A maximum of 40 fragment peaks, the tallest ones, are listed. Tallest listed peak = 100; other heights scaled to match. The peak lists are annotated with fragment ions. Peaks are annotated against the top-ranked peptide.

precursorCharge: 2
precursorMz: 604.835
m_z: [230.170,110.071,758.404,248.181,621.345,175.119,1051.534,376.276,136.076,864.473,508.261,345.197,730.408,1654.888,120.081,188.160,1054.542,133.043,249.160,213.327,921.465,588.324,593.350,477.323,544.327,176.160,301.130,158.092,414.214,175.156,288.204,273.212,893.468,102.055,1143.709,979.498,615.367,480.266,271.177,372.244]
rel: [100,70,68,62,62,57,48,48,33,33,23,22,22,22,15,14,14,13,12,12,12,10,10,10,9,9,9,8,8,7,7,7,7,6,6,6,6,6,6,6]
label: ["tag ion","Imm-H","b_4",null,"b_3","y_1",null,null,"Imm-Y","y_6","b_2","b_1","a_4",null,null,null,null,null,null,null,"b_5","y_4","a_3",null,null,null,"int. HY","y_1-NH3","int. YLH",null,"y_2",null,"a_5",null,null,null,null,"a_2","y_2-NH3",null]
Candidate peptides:
1. (tmt)-DYLHYIR 0.99
Elemental formula: C54[13C]4H86N13[15N]O14
Calculated monoisotopic mass: 1207.6552 Da
Intensity explained: 63%
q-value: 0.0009
Source protein: Small ribosomal subunit protein uS17 (RPS11, P62280)
Location: 91-97
Taxon: Homo sapiens

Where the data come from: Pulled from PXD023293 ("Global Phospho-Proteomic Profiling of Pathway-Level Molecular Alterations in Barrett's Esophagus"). The specimen is from Homo sapiens. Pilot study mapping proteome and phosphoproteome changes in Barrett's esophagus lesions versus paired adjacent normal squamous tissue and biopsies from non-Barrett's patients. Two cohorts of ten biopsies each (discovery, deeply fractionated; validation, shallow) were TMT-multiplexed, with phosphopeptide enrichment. The sample: material: esophageal biopsy; multiplexed: Barrett's esophagus, paired adjacent normal and non-Barrett's control biopsies. The peptides come from proteins digested with trypsin. MS/MS acquired on Q Exactive HF-X. Note that fragments of known charge are reported as if singly charged.